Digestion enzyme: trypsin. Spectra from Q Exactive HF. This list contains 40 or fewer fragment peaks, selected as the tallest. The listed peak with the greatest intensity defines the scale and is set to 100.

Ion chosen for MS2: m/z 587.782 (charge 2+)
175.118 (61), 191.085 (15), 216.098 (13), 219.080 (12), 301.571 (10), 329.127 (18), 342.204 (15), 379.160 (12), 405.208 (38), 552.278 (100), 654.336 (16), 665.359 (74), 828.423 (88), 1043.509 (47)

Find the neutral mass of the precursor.
(m/z − 1.00728) × 2 = 1173.549 Da.

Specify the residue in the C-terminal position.
Arginine, R.

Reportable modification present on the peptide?
No, nothing to report.

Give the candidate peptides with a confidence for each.
1. MSQYIFTER: 99%

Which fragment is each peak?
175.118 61 y1
191.085 15 a2
216.098 13 SQ internal
219.080 12 b2
301.571 10 unassigned
329.127 18 b3-H2O
342.204 15 unassigned
379.160 12 SQY internal
405.208 38 y3
552.278 100 y4
654.336 16 unassigned
665.359 74 y5
828.423 88 y6
1043.509 47 y8